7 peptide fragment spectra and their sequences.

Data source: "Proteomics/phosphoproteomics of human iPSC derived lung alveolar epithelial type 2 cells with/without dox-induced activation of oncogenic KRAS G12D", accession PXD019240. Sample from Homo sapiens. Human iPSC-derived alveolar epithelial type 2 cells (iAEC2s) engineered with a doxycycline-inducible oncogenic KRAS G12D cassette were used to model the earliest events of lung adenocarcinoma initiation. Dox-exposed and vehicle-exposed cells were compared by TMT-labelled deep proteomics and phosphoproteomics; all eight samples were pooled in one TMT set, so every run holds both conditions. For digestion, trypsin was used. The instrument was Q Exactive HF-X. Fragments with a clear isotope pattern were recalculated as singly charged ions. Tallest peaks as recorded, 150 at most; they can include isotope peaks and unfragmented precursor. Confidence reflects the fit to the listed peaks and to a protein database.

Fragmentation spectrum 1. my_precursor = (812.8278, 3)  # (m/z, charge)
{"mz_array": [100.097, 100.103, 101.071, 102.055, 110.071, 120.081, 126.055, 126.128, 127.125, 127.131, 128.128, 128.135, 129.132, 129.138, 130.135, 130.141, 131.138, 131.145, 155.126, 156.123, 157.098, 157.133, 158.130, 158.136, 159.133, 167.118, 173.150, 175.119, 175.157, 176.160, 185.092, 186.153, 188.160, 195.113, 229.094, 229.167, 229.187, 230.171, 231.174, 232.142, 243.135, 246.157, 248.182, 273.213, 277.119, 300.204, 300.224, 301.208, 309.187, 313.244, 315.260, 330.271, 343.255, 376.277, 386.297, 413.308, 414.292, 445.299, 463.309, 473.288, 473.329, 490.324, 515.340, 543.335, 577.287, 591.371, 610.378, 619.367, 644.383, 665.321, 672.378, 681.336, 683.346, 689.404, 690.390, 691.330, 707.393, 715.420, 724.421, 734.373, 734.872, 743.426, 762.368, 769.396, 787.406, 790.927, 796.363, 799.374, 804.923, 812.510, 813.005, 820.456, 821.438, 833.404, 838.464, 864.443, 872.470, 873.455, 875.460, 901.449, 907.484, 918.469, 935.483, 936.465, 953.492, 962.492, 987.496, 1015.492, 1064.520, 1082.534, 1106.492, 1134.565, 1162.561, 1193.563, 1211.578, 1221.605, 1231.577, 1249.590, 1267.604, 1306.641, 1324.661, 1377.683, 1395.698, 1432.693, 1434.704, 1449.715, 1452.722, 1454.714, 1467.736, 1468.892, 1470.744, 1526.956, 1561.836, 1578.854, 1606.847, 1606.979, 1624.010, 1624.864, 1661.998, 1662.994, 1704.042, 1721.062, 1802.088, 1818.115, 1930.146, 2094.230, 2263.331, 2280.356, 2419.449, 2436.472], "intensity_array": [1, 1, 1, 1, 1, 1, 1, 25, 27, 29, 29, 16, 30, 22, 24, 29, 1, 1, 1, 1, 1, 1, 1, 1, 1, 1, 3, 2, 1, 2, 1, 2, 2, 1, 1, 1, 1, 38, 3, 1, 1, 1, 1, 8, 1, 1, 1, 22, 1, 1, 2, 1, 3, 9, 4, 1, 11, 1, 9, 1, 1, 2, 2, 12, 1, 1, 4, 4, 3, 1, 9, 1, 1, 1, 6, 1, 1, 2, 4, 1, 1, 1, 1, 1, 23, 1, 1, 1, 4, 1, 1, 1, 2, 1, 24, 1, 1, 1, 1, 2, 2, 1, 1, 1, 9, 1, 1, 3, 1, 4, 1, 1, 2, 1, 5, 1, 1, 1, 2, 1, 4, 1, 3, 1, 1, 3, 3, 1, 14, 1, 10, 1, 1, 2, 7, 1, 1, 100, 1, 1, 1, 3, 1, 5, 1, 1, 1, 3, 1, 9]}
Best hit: [TMT6plex]-IFEPPPPK[TMT6plex]K[TMT6plex]QNGAIGR (90%)
Theoretical neutral mass: 2435.4621 Da
Protein match: ATP-dependent RNA helicase DHX15 (DHX15, O43143)
Measured neutral mass: 2435.462 Da
Annotation: y1 at 175.119 | y2 at 232.142 | y5 at 473.288 | y10 at 1526.956 | y11 at 1624.010 | y12 at 1721.062 | y13 at 1818.115 | y15 at 2094.230 | b1 at 343.255 | b2 at 490.324 | b3 at 619.367 | y11-NH3 at 1606.979 | y12-NH3 at 1704.042 | y14-NH3 at 1930.146 | a1 at 315.260 | a3 at 591.371 | p at 2436.472 | Imm-Q at 101.071 | Imm-E at 102.055 | Imm-F at 120.081 | cleaved tag at 230.171 | reporter at 126.128 | reporter at 127.125 | reporter at 127.131 | reporter at 128.128 | reporter at 128.135 | reporter at 129.132 | reporter at 129.138 | reporter at 130.135 | reporter at 130.141 | reporter at 131.138 | reporter at 131.145 | cleaved tag 13C at 231.174

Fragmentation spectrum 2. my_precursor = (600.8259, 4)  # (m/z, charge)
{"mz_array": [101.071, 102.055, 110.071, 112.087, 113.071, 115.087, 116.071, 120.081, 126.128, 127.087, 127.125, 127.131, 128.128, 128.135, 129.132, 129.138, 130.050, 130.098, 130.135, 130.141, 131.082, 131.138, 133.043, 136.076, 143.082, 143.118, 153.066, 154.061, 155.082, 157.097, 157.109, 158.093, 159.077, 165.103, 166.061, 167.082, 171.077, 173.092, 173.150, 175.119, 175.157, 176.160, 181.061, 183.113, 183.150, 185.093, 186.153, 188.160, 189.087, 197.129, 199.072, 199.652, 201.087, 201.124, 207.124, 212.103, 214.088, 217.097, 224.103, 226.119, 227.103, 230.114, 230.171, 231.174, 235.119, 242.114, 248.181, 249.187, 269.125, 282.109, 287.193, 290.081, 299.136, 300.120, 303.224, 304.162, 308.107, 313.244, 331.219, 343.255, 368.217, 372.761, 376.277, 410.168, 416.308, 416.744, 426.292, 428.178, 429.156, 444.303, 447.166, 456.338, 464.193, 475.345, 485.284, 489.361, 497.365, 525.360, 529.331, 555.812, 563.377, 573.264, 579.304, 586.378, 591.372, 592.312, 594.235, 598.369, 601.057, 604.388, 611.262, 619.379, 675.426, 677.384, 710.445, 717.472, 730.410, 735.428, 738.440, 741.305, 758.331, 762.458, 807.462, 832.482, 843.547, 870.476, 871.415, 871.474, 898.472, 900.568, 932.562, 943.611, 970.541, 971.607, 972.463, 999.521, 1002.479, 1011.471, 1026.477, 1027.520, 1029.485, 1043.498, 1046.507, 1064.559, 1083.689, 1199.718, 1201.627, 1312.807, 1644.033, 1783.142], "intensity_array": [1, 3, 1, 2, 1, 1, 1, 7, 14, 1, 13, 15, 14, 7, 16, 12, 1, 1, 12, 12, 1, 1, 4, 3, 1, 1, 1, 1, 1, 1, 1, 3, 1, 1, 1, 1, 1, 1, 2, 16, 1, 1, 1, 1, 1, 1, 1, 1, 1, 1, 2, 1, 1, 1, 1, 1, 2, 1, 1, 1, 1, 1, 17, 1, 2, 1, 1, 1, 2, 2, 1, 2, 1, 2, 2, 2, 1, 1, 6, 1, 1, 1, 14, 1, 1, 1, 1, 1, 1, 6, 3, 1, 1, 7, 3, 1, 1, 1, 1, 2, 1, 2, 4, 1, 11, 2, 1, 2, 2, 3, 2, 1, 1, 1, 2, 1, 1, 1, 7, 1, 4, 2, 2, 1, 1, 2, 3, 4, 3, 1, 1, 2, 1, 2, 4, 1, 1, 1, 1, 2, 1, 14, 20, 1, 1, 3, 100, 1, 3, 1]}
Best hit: [Acetyl]-SSTQFNK[TMT6plex]GPSYGLSAEVK[TMT6plex] (90%)
Theoretical neutral mass: 2399.2738 Da
Protein match: Calponin-2 (CNN2, Q99439)
Measured neutral mass: 2399.274 Da
Annotation: y1 at 376.277 | y2 at 475.345 | y3 at 604.388 | y4 at 675.426 | y5 at 762.458 | y7 at 932.562 | b7 at 1064.559 | y3-H2O at 586.378 | b2-H2O at 199.072 | b3-H2O at 300.120 | b4-H2O at 428.178 | a1 at 102.055 | a2 at 189.087 | int(GP-CO) at 127.087 | int(SA-CO) at 131.082 | int(GP) at 155.082 | int(PS-CO) at 157.097 | int(SA) at 159.077 | int(PS-H2O) at 167.082 | int(AE-CO) at 173.092 | int(LS-H2O) at 183.113 | int(PS) at 185.093 | int(AE) at 201.087 | int(LS) at 201.124 | int(TQ-H2O) at 212.103 | int(GPS-H2O) at 224.103 | int(TQ) at 230.114 | int(GPS) at 242.114 | int(NK[TMT6plex]G) at 529.331 | int(FNK[TMT6plex]) at 619.379 | Imm-Q at 101.071 | Imm-F at 120.081 | Imm-Y at 136.076 | cleaved tag at 230.171 | reporter at 126.128 | reporter at 127.125 | reporter at 127.131 | reporter at 128.128 | reporter at 128.135 | reporter at 129.132 | reporter at 129.138 | reporter at 130.135 | reporter at 130.141 | reporter at 131.138 | cleaved tag 13C at 231.174

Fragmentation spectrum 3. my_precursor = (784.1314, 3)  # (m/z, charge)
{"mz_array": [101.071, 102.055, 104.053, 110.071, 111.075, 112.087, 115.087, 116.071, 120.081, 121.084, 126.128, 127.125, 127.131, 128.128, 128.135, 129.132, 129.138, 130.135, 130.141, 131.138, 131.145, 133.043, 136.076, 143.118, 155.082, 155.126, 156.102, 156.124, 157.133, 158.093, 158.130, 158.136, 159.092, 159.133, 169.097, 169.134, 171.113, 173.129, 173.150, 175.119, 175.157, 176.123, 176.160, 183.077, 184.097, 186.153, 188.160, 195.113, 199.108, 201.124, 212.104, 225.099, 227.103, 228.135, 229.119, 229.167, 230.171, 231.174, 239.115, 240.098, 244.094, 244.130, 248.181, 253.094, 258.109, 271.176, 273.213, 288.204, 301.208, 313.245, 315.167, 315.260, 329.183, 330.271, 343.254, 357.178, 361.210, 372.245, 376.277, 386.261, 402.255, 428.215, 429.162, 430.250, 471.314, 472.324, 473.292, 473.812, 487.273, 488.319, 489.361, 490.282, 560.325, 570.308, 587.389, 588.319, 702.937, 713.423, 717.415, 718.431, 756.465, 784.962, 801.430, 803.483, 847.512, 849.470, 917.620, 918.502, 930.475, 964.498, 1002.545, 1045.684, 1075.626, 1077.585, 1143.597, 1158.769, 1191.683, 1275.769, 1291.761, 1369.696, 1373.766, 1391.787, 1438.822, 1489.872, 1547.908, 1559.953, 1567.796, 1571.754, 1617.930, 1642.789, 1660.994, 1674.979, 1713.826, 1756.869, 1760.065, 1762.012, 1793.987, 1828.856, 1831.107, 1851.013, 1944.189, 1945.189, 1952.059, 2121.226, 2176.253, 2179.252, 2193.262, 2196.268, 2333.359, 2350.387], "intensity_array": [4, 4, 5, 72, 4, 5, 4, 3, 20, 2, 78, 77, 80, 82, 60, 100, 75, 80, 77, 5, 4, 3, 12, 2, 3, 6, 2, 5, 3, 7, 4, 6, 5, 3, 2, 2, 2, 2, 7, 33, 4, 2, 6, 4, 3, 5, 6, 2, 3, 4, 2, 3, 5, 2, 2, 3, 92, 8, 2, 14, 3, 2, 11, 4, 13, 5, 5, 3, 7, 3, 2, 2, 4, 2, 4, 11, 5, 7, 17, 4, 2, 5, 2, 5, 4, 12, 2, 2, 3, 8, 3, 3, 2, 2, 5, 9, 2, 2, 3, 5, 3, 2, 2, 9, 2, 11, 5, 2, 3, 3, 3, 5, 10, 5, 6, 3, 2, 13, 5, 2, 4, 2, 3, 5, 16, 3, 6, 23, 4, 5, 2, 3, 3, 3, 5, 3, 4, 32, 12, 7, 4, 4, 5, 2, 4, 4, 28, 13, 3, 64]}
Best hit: [TMT6plex]-MEK[TMT6plex]LDK[TMT6plex]DIVALMTR (90%)
Theoretical neutral mass: 2349.3732 Da
Protein match: DNA topoisomerase 2-beta (TOP2B, Q02880)
Measured neutral mass: 2349.372 Da
Annotation: y1 at 175.119 | y7 at 803.483 | y8 at 918.502 | y9 at 1275.769 | b1 at 361.210 | b3 at 847.512 | b5 at 1075.626 | b7 at 1547.908 | b8 at 1660.994 | b9 at 1760.065 | b10 at 1831.107 | b11 at 1944.189 | y1-NH3 at 158.093 | y10-NH3 at 1373.766 | p at 2350.387 | Imm-E at 102.055 | Imm-M at 104.053 | Imm-R-NH3 at 112.087 | cleaved tag at 230.171 | reporter at 126.128 | reporter at 127.125 | reporter at 127.131 | reporter at 128.128 | reporter at 128.135 | reporter at 129.132 | reporter at 129.138 | reporter at 130.135 | reporter at 130.141 | reporter at 131.138 | reporter at 131.145 | y1 13C at 176.123 | cleaved tag 13C at 231.174 | b11 13C at 1945.189

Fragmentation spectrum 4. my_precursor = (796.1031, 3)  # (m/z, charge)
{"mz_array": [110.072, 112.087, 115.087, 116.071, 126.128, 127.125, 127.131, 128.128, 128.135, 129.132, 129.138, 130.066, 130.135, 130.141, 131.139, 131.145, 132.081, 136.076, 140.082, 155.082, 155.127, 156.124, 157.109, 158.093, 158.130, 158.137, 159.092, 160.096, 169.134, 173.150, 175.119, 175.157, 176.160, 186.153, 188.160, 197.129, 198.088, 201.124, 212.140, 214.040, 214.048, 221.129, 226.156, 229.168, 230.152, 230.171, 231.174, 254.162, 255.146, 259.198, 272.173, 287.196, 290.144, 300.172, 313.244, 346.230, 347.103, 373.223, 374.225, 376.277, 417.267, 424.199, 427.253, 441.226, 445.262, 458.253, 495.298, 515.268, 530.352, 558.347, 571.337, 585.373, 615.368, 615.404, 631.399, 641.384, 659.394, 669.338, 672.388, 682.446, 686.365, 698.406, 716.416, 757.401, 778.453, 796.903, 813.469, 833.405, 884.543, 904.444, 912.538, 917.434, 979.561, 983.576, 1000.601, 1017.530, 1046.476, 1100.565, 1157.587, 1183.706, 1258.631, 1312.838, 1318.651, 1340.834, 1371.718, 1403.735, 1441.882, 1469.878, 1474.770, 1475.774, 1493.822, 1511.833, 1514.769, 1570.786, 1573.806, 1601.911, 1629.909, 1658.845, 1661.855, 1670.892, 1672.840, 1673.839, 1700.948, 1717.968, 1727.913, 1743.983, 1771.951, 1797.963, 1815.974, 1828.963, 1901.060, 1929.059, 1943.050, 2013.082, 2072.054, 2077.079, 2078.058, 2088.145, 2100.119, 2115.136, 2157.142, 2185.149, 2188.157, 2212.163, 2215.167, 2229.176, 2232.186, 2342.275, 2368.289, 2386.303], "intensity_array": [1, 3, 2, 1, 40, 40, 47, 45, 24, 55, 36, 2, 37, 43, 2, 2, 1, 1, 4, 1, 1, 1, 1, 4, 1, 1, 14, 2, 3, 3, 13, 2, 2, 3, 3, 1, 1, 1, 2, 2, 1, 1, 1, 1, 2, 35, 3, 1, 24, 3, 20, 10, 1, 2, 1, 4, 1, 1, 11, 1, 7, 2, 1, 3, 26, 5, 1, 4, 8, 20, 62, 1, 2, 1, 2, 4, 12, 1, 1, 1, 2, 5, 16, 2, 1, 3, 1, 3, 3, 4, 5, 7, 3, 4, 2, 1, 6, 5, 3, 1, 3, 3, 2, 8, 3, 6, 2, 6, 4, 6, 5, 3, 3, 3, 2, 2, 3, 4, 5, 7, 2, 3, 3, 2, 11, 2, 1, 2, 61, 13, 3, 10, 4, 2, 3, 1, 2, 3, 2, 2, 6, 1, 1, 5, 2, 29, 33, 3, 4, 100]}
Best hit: [TMT6plex]-GSAITGPVAK[TMT6plex]EC[Carbamidomethyl]ADLWPR (99%)
Theoretical neutral mass: 2385.2880 Da
Protein match: Large ribosomal subunit protein uL14 (RPL23, P62829)
Measured neutral mass: 2385.287 Da
Annotation: y1 at 175.119 | y2 at 272.173 | y3 at 458.253 | y4 at 571.337 | y5 at 686.365 | y6 at 757.401 | y7 at 917.434 | y8 at 1046.476 | y9 at 1403.735 | y10 at 1474.770 | y12 at 1670.892 | y13 at 1727.913 | y14 at 1828.963 | y16 at 2013.082 | y17 at 2100.119 | b1 at 287.196 | b2 at 374.225 | b3 at 445.262 | b4 at 558.347 | b5 at 659.394 | b6 at 716.416 | b7 at 813.469 | b8 at 912.538 | b9 at 983.576 | b10 at 1340.834 | b11 at 1469.878 | b12 at 1629.909 | b13 at 1700.948 | b14 at 1815.974 | b15 at 1929.059 | b16 at 2115.136 | y1-H2O at 157.109 | y1-NH3 at 158.093 | y2-H2O at 254.162 | y2-NH3 at 255.146 | y3-NH3 at 441.226 | y5-NH3 at 669.338 | b3-H2O at 427.253 | b5-H2O at 641.384 | b6-H2O at 698.406 | b14-H2O at 1797.963 | a1 at 259.198 | a2 at 346.230 | a3 at 417.267 | a4 at 530.352 | a5 at 631.399 | a8 at 884.543 | a10 at 1312.838 | a11 at 1441.882 | a12 at 1601.911 | a15 at 1901.060 | p at 2386.303 | int(GP) at 155.082 | int(PV-CO) at 169.134 | int(PV) at 197.129 | int(LW) at 300.172 | int(C[Carbamidomethyl]AD) at 347.103 | Imm-R-NH3 at 112.087 | Imm-W at 159.092 | cleaved tag at 230.171 | reporter at 126.128 | reporter at 127.125 | reporter at 127.131 | reporter at 128.128 | reporter at 128.135 | reporter at 129.132 | reporter at 129.138 | reporter at 130.135 | reporter at 130.141 | reporter at 131.139 | reporter at 131.145 | Imm-W 13C at 160.096 | cleaved tag 13C at 231.174 | y10 13C at 1475.774

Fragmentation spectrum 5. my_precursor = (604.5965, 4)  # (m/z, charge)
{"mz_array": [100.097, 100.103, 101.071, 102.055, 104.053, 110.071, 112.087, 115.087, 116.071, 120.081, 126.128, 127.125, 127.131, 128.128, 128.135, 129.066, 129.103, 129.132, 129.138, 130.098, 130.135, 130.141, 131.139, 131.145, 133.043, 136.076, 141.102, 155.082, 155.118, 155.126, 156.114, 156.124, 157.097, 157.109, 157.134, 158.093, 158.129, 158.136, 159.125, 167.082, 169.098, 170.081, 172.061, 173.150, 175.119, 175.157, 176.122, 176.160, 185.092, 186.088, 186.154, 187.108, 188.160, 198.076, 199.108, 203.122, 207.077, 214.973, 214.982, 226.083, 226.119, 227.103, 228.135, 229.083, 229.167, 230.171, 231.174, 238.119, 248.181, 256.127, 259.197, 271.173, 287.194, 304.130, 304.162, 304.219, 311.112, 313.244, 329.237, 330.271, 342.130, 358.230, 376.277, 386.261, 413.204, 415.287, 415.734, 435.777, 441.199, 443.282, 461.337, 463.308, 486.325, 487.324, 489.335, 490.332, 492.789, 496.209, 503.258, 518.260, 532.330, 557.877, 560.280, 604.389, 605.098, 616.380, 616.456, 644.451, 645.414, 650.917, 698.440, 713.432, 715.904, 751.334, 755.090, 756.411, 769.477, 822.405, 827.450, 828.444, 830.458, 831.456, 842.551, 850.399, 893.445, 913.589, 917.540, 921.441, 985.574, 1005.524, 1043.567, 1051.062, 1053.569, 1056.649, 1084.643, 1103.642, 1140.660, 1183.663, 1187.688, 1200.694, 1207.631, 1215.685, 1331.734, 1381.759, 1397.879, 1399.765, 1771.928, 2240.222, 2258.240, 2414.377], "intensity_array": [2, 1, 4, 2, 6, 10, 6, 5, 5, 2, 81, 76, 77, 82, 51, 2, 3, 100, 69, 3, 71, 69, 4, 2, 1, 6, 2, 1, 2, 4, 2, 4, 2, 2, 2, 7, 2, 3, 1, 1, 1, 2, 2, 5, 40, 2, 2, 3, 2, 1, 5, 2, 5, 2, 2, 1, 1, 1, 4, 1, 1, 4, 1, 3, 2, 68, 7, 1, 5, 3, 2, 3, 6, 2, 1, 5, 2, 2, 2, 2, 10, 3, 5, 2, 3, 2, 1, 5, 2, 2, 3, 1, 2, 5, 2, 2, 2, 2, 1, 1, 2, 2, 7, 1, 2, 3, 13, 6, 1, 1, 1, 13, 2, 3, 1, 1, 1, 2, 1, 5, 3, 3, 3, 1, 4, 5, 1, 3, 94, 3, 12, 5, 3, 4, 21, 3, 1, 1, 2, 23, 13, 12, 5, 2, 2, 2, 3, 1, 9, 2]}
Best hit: [TMT6plex]-GK[TMT6plex]PEDVMPSVK[TMT6plex]GAQER (99%)
Theoretical neutral mass: 2414.3560 Da
Protein match: Ubiquitin domain-containing protein UBFD1 (UBFD1, O14562)
Measured neutral mass: 2414.357 Da
Annotation: y1 at 175.119 | y2 at 304.162 | y4 at 503.258 | y5 at 560.280 | y6 at 917.540 | y8 at 1103.642 | y9 at 1200.694 | y10 at 1331.734 | y11^2 at 715.904 | y14 at 1771.928 | b1 at 287.194 | b2 at 644.451 | b4^2 at 435.777 | b5 at 985.574 | b6 at 1084.643 | b7 at 1215.685 | b9 at 1399.765 | y1-H2O at 157.109 | y1-NH3 at 158.093 | y9-NH3 at 1183.663 | b9-H2O at 1381.759 | a1 at 259.197 | a2 at 616.456 | a6 at 1056.649 | a7 at 1187.688 | int(GA) at 129.066 | int(PS-CO) at 157.097 | int(PS-H2O) at 167.082 | int(SV-H2O) at 169.098 | int(PS) at 185.092 | int(SV) at 187.108 | int(PE-CO) at 199.108 | int(PE) at 227.103 | int(PED) at 342.130 | int(K[TMT6plex]G) at 415.287 | int(PEDV) at 441.199 | int(K[TMT6plex]GA) at 486.325 | int(PSVK[TMT6plex]G) at 698.440 | int(PSVK[TMT6plex]GA) at 769.477 | Imm-Q at 101.071 | Imm-E at 102.055 | Imm-M at 104.053 | Imm-R-NH3 at 112.087 | cleaved tag at 230.171 | reporter at 126.128 | reporter at 127.125 | reporter at 127.131 | reporter at 128.128 | reporter at 128.135 | reporter at 129.132 | reporter at 129.138 | reporter at 130.135 | reporter at 130.141 | reporter at 131.139 | reporter at 131.145 | y1 13C at 176.122 | cleaved tag 13C at 231.174

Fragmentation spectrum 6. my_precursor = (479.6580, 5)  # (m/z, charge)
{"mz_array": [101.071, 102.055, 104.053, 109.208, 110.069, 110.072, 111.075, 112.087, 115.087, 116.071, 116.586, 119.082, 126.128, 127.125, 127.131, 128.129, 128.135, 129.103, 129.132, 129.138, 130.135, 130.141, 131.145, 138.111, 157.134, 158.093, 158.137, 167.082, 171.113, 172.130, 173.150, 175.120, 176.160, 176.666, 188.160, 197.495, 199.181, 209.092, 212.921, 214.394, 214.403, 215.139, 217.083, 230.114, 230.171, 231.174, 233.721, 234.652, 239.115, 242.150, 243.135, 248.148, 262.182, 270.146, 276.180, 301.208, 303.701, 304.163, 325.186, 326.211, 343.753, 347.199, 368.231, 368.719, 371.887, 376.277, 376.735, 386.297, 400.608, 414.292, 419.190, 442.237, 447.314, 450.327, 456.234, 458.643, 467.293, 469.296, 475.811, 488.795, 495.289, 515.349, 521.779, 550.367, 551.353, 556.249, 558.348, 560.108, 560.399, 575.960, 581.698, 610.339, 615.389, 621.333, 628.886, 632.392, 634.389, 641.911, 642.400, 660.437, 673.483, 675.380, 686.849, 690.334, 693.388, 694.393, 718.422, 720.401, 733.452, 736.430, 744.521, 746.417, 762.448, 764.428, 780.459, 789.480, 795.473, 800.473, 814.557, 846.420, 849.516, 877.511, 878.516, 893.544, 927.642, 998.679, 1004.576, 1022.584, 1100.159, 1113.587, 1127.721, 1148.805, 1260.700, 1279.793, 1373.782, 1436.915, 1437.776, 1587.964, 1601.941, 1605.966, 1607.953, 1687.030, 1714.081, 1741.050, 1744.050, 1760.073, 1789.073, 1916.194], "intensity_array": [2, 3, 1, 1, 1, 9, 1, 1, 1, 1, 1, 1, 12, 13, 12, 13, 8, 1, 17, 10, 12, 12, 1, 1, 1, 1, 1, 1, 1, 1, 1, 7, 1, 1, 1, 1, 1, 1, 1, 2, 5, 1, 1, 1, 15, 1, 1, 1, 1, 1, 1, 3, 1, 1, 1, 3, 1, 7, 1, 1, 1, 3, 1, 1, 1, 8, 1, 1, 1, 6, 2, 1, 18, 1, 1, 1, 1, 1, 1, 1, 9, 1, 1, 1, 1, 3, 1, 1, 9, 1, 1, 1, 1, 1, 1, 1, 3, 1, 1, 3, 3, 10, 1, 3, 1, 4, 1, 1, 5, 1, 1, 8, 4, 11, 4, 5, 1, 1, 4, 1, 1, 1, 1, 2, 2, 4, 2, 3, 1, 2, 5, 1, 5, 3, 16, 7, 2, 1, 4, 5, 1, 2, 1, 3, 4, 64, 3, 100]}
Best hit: [TMT6plex]-ALHTQLEMQAK[TMT6plex]EHDER (90%)
Theoretical neutral mass: 2393.2527 Da
Protein match: Golgin subfamily B member 1 (GOLGB1, Q14789)
Measured neutral mass: 2393.254 Da
Annotation: y1 at 175.120 | y2 at 304.163 | y3 at 419.190 | y4 at 556.249 | y6^2 at 521.779 | y7 at 1113.587 | y8^2 at 621.333 | y9^2 at 686.849 | b1 at 301.208 | b2 at 414.292 | b3 at 551.353 | b3^2 at 276.180 | b5 at 780.459 | b6 at 893.544 | b7 at 1022.584 | y1-NH3 at 158.093 | b4-H2O at 634.389 | b5-H2O at 762.448 | b7-H2O at 1004.576 | a2 at 386.297 | Imm-Q at 101.071 | Imm-E at 102.055 | Imm-M at 104.053 | Imm-H at 110.072 | Imm-R-NH3 at 112.087 | cleaved tag at 230.171 | reporter at 126.128 | reporter at 127.125 | reporter at 127.131 | reporter at 128.129 | reporter at 128.135 | reporter at 129.132 | reporter at 129.138 | reporter at 130.135 | reporter at 130.141 | reporter at 131.145 | Imm-H 13C at 111.075 | cleaved tag 13C at 231.174

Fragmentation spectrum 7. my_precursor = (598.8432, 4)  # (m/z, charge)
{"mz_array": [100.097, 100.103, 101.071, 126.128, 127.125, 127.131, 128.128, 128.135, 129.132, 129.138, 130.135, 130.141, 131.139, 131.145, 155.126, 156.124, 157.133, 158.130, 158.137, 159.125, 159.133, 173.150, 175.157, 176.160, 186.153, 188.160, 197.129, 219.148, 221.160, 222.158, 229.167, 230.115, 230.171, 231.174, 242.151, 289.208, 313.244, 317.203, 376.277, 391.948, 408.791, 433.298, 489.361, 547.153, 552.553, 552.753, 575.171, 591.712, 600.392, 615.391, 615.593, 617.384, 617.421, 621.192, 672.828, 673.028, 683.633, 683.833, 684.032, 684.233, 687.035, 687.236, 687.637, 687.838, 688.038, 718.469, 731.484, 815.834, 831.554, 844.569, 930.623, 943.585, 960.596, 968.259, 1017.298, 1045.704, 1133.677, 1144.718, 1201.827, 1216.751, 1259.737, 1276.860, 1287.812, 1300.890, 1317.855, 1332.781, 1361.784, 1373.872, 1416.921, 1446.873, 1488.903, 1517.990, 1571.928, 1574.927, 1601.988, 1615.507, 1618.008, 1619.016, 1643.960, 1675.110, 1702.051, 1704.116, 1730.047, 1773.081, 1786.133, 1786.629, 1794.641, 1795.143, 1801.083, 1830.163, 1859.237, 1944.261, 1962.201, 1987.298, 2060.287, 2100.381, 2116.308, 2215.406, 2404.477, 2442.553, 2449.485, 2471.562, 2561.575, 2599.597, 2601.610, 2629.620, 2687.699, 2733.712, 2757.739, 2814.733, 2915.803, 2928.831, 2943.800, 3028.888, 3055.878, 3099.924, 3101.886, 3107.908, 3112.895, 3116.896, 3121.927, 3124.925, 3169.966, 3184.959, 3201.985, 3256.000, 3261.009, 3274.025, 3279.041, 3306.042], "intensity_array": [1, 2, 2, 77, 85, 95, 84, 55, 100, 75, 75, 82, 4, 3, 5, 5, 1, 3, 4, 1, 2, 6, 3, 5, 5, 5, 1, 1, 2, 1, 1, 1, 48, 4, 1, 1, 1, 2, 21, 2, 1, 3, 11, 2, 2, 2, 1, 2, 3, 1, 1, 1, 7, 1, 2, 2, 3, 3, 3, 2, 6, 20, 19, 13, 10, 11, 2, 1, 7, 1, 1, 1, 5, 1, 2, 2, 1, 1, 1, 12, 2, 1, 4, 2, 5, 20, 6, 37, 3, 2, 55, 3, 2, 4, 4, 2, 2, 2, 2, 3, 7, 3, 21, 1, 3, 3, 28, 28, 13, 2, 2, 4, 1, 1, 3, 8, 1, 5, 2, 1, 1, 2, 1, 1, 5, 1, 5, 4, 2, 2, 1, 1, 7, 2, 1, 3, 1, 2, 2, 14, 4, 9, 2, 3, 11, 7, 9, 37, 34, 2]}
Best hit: [TMT6plex]-QDVGK[TMT6plex]FVELPGAEMGK[TMT6plex] (90%)
Theoretical neutral mass: 2391.3441 Da
Protein match: Bifunctional glutamate/proline--tRNA ligase (EPRS1, P07814)
Measured neutral mass: 2391.344 Da
Annotation: y1 at 376.277 | y2 at 433.298 | b6 at 1133.677 | b8 at 1361.784 | b10 at 1571.928 | Imm-Q at 101.071 | cleaved tag at 230.171 | reporter at 126.128 | reporter at 127.125 | reporter at 127.131 | reporter at 128.128 | reporter at 128.135 | reporter at 129.132 | reporter at 129.138 | reporter at 130.135 | reporter at 130.141 | reporter at 131.139 | reporter at 131.145 | cleaved tag 13C at 231.174